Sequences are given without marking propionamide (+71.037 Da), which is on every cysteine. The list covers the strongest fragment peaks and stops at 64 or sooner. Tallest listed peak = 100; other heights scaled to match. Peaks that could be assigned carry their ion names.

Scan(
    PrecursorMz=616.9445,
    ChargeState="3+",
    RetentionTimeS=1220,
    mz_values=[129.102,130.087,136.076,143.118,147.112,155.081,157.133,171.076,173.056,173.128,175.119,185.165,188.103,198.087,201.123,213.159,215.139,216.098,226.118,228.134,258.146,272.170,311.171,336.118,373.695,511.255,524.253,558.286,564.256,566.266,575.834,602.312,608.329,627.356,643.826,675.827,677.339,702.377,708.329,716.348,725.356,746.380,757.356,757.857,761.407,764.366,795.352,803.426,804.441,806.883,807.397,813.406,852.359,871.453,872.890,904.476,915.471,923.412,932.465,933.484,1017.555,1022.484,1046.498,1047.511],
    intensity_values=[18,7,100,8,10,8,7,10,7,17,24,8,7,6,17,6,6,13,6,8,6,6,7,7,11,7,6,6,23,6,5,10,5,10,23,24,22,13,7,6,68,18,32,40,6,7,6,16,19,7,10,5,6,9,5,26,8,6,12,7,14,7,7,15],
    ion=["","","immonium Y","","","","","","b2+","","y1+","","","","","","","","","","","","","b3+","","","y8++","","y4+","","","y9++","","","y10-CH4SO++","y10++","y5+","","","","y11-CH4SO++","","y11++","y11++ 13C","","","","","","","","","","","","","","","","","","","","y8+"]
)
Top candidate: DGYYM[Oxidation]RPCVLTNCR
Confidence: 99%
PTMs: oxidation on M5
Molecular formula: C77H121N23O24S3
Monoisotopic mass: 1847.8117 Da
Precursor mass error: -0.0 ppm
Explained intensity: 47%
Source protein: 4-trimethylaminobutyraldehyde dehydrogenase (ALDH9A1, P49189)
Position in protein: 369-382
Species: Homo sapiens
Residues the ladder does not order: D1-G2, P7-V9, T11-C13
Probably co-isolated: NTLTTGVEEIR (2+), giving b2+ 216.098, y6+ 702.377, y7+ 803.426, y8+ 904.476, y9+ 1017.555

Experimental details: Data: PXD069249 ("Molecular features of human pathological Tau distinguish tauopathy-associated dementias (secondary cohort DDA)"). The sample was prepared from Homo sapiens. Sample conditions: material: brain tissue, Brodmann area 39; extract: sarkosyl-insoluble fraction; clinical group: progressive supranuclear palsy. Cleaved with trypsin. The instrument in this experiment was Q Exactive HF; ions were fragmented by HCD.